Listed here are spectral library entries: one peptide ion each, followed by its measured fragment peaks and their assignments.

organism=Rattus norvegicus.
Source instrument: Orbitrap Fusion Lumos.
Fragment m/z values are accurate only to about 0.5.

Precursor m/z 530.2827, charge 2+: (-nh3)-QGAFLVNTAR
120.23 ; intensité 36 (F immonium)
121.08 ; intensité 7
129.11 ; intensité 4
136.07 ; intensité 2
155.02 ; intensité 5
157.09 ; intensité 3 (y1-H2O)
158.13 ; intensité 4
169.10 ; intensité 4 (b2)
175.13 ; intensité 17 (y1)
185.19 ; intensité 5
187.06 ; intensité 2
191.16 ; intensité 6
201.16 ; intensité 3
212.10 ; intensité 3 (a3)
213.14 ; intensité 4
214.07 ; intensité 3
216.17 ; intensité 4
217.11 ; intensité 3
229.14 ; intensité 19 (y2-NH3)
233.08 ; intensité 8
240.10 ; intensité 2 (b3)
244.09 ; intensité 3
246.19 ; intensité 6 (y2)
261.17 ; intensité 6
267.10 ; intensité 9
269.16 ; intensité 3
287.12 ; intensité 3
297.11 ; intensité 3
315.15 ; intensité 4
327.19 ; intensité 2
329.09 ; intensité 4
330.17 ; intensité 5 (y3-NH3)
331.12 ; intensité 2
332.10 ; intensité 3
347.14 ; intensité 11 (y3)
348.16 ; intensité 3
359.11 ; intensité 41 (a4)
360.12 ; intensité 8
386.24 ; intensité 4
387.15 ; intensité 28 (b4)
388.16 ; intensité 6 (b4 iso1)
405.26 ; intensité 3
417.23 ; intensité 4
427.21 ; intensité 5
443.14 ; intensité 4
444.18 ; intensité 12 (y4-NH3)
461.22 ; intensité 61 (y4)
462.22 ; intensité 11 (y4 iso1)
472.29 ; intensité 5
500.15 ; intensité 6 (b5)
504.23 ; intensité 3
516.26 ; intensité 3
526.23 ; intensité 3
542.35 ; intensité 5 (y5-H2O)
543.27 ; intensité 8 (y5-NH3)
544.20 ; intensité 2 (y5-NH3 iso1)
560.25 ; intensité 100 (y5)
561.18 ; intensité 23 (y5 iso1)
619.24 ; intensité 4
656.34 ; intensité 4 (y6-NH3)
673.33 ; intensité 41 (y6)
674.27 ; intensité 15 (y6 iso1)
766.39 ; intensité 3
820.52 ; intensité 3 (y7)
How sure: 0.99

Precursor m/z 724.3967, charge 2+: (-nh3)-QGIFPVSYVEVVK
120.20 ; intensité 29 (F immonium)
129.23 ; intensité 31 (y1-H2O)
130.14 ; intensité 23
136.13 ; intensité 23 (Y immonium)
147.07 ; intensité 32 (y1)
155.09 ; intensité 12
169.13 ; intensité 100 (b2)
170.04 ; intensité 15
175.08 ; intensité 22
187.18 ; intensité 24
197.15 ; intensité 29
199.20 ; intensité 14
201.04 ; intensité 12
215.13 ; intensité 16
226.04 ; intensité 16
227.16 ; intensité 14
229.10 ; intensité 16 (y2-NH3)
243.98 ; intensité 18
245.10 ; intensité 18
246.13 ; intensité 13 (y2)
251.11 ; intensité 17
254.16 ; intensité 20 (a3)
260.17 ; intensité 13
266.10 ; intensité 12
282.21 ; intensité 12 (b3)
284.10 ; intensité 21
326.26 ; intensité 13
328.04 ; intensité 17
332.20 ; intensité 14
341.15 ; intensité 12
345.13 ; intensité 15 (y3)
350.04 ; intensité 13
357.19 ; intensité 13
376.19 ; intensité 13
398.90 ; intensité 14
411.32 ; intensité 12
427.30 ; intensité 13
429.12 ; intensité 31 (b4)
447.17 ; intensité 13
461.16 ; intensité 14
474.17 ; intensité 21 (y4)
479.16 ; intensité 29
495.02 ; intensité 14
496.51 ; intensité 16
546.23 ; intensité 18
560.20 ; intensité 15
573.26 ; intensité 14 (y5)
578.28 ; intensité 15
579.31 ; intensité 16
588.18 ; intensité 15
632.33 ; intensité 13
675.24 ; intensité 36
736.41 ; intensité 18 (y6)
756.40 ; intensité 17
774.29 ; intensité 21
775.37 ; intensité 13
823.43 ; intensité 76 (y7)
824.37 ; intensité 24 (y7 iso1)
922.56 ; intensité 15 (y8)
923.43 ; intensité 12
965.56 ; intensité 12
1019.56 ; intensité 33 (y9)
1020.50 ; intensité 18 (y9 iso1)
1131.50 ; intensité 13
How sure: 0.99

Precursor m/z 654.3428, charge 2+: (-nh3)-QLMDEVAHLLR
129.08 ; intensité 16
130.02 ; intensité 11
136.15 ; intensité 12
169.06 ; intensité 10
175.09 ; intensité 39 (y1)
182.99 ; intensité 17
185.11 ; intensité 18
197.10 ; intensité 21 (a2)
199.10 ; intensité 10
201.06 ; intensité 14
209.13 ; intensité 15
211.10 ; intensité 16
213.10 ; intensité 10
216.16 ; intensité 11
217.17 ; intensité 14
219.07 ; intensité 11
227.13 ; intensité 24
228.30 ; intensité 13
245.06 ; intensité 37
246.11 ; intensité 10
247.05 ; intensité 30
251.14 ; intensité 14
269.41 ; intensité 11
270.17 ; intensité 10
282.05 ; intensité 11
284.10 ; intensité 17
286.17 ; intensité 11
288.02 ; intensité 31 (y2)
299.09 ; intensité 9
305.18 ; intensité 17 (y5 2+)
322.09 ; intensité 17
326.15 ; intensité 12
328.14 ; intensité 10 (a3)
329.09 ; intensité 12
343.12 ; intensité 11
356.11 ; intensité 35 (b3)
357.93 ; intensité 9
371.12 ; intensité 11
376.09 ; intensité 20
401.23 ; intensité 35 (y3)
410.31 ; intensité 21
411.18 ; intensité 12
418.71 ; intensité 9
425.19 ; intensité 20
426.17 ; intensité 14
447.66 ; intensité 10
471.24 ; intensité 36 (b4)
472.25 ; intensité 10 (b4 iso1)
477.11 ; intensité 12
521.27 ; intensité 15 (y4-NH3)
524.34 ; intensité 13
538.30 ; intensité 46 (y4)
539.27 ; intensité 14 (y4 iso1)
600.07 ; intensité 18
609.30 ; intensité 100 (y5)
610.34 ; intensité 38 (y5 iso1)
637.12 ; intensité 18
708.42 ; intensité 44 (y6)
819.38 ; intensité 10 (y7-H2O)
837.40 ; intensité 30 (y7)
838.46 ; intensité 12 (y7 iso1)
894.00 ; intensité 12
952.59 ; intensité 38 (y8)
953.43 ; intensité 11 (y8 iso1)
How sure: 0.99

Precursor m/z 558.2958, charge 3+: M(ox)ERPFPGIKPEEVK
129.16 ; intensité 100 (y1-H2O)
130.10 ; intensité 37
136.10 ; intensité 10
147.10 ; intensité 32 (y1)
155.04 ; intensité 9
171.10 ; intensité 17
175.12 ; intensité 22
187.19 ; intensité 9
199.11 ; intensité 14
200.18 ; intensité 13
201.09 ; intensité 12
226.17 ; intensité 11
227.10 ; intensité 26
244.12 ; intensité 10
245.08 ; intensité 9
246.12 ; intensité 31 (y2)
272.20 ; intensité 20
293.16 ; intensité 11
300.17 ; intensité 9
325.30 ; intensité 15
356.09 ; intensité 44
357.15 ; intensité 16
375.10 ; intensité 10 (y3)
427.25 ; intensité 15
433.17 ; intensité 9 (b3)
455.11 ; intensité 18
486.11 ; intensité 9
488.31 ; intensité 14
489.39 ; intensité 11
499.00 ; intensité 10 (y9 2+)
502.09 ; intensité 9
512.33 ; intensité 9
527.19 ; intensité 9
528.21 ; intensité 12
531.26 ; intensité 9
537.16 ; intensité 16
585.36 ; intensité 17 (b10 2+)
587.35 ; intensité 11
601.30 ; intensité 48 (y5)
602.32 ; intensité 13 (y5 iso1)
613.24 ; intensité 13
649.25 ; intensité 13 (a5)
677.28 ; intensité 25 (b5)
678.22 ; intensité 12 (b5 iso1)
699.38 ; intensité 38 (y12 2+)
700.37 ; intensité 21
714.72 ; intensité 10
729.42 ; intensité 12 (y6)
767.31 ; intensité 14
813.33 ; intensité 11 (b7-H2O)
831.35 ; intensité 23 (b7)
832.26 ; intensité 12 (b7 iso1)
852.33 ; intensité 29
853.36 ; intensité 11
880.34 ; intensité 15
881.31 ; intensité 12
898.43 ; intensité 10
899.45 ; intensité 13 (y8)
916.46 ; intensité 22
917.36 ; intensité 11
944.48 ; intensité 14 (b8)
945.45 ; intensité 10 (b8 iso1)
1008.47 ; intensité 11
1032.43 ; intensité 13
How sure: 0.99

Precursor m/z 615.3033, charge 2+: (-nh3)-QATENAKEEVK
129.12 ; intensité 61 (y1-H2O)
130.18 ; intensité 55
147.08 ; intensité 100 (y1)
175.08 ; intensité 15
183.10 ; intensité 20 (b2)
203.11 ; intensité 15
213.12 ; intensité 18
225.16 ; intensité 15
226.24 ; intensité 15
228.12 ; intensité 20 (y2-H2O)
231.04 ; intensité 24
238.14 ; intensité 17
239.09 ; intensité 16
244.19 ; intensité 19
246.15 ; intensité 66 (y2)
256.07 ; intensité 18 (a3)
266.09 ; intensité 24 (b3-H2O)
275.20 ; intensité 18
284.07 ; intensité 32 (b3)
297.02 ; intensité 21
327.35 ; intensité 16
357.16 ; intensité 29 (y3-H2O)
369.07 ; intensité 22
387.35 ; intensité 21
395.06 ; intensité 43 (b4-H2O)
409.17 ; intensité 16 (y7 2+)
423.29 ; intensité 15
434.62 ; intensité 20
443.29 ; intensité 22
457.91 ; intensité 18
464.88 ; intensité 56
468.24 ; intensité 21
473.63 ; intensité 17
474.75 ; intensité 16
480.80 ; intensité 16
484.65 ; intensité 26
486.23 ; intensité 49 (y4-H2O)
497.14 ; intensité 20
502.11 ; intensité 17
504.24 ; intensité 51 (y4)
509.21 ; intensité 24 (b5-H2O)
511.34 ; intensité 15
515.02 ; intensité 18
524.42 ; intensité 25 (y9 2+)
537.22 ; intensité 22
551.24 ; intensité 19
557.20 ; intensité 19
583.09 ; intensité 17
584.16 ; intensité 17
598.24 ; intensité 49 (b6)
632.29 ; intensité 37 (y5)
691.24 ; intensité 15
703.35 ; intensité 37 (y6)
788.32 ; intensité 19
800.54 ; intensité 16
817.30 ; intensité 56 (y7)
818.33 ; intensité 22 (y7 iso1)
837.27 ; intensité 17 (b8-H2O)
855.22 ; intensité 19
885.38 ; intensité 40
929.54 ; intensité 17
967.33 ; intensité 22 (b9-NH3)
984.39 ; intensité 45 (b9)
985.38 ; intensité 27 (b9 iso1)
How sure: 0.99